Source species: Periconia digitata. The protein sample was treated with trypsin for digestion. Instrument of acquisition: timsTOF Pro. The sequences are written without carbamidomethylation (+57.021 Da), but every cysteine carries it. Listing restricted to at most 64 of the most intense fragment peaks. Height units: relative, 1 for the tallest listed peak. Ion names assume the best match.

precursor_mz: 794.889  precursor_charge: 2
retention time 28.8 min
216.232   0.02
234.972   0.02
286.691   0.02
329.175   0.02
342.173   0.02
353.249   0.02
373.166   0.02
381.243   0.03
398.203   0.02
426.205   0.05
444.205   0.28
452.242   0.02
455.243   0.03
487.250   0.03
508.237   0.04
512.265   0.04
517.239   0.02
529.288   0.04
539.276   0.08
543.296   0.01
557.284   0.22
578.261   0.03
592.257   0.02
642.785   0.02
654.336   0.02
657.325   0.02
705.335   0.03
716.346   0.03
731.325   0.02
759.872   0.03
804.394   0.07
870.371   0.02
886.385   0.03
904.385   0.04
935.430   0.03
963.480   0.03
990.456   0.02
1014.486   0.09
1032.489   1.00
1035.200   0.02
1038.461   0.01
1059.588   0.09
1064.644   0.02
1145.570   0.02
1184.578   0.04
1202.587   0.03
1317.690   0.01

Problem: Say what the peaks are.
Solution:
- 373.166: SDLG internal
- 381.243: LGIP internal
- 444.205: b5
- 508.237: y9-NH3 2+
- 539.276: b6-H2O
- 557.284: b6
- 654.336: b7
- 657.325: y6
- 804.394: y7
- 935.430: y8
- 1014.486: y9-H2O
- 1032.489: y9
- 1145.570: y10
- 1184.578: y11-H2O
- 1202.587: y11

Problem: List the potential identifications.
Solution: ASDLGIPMFNTHTGK [99%]

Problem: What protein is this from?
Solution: Fatty acid synthase subunit beta (PDIGIT_LOCUS13349, A0A9W4UNV6), residues 458 to 472.

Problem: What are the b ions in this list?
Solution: b5, b6 and b7.

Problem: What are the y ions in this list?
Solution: y6, y7, y8, y9, y10 and y11.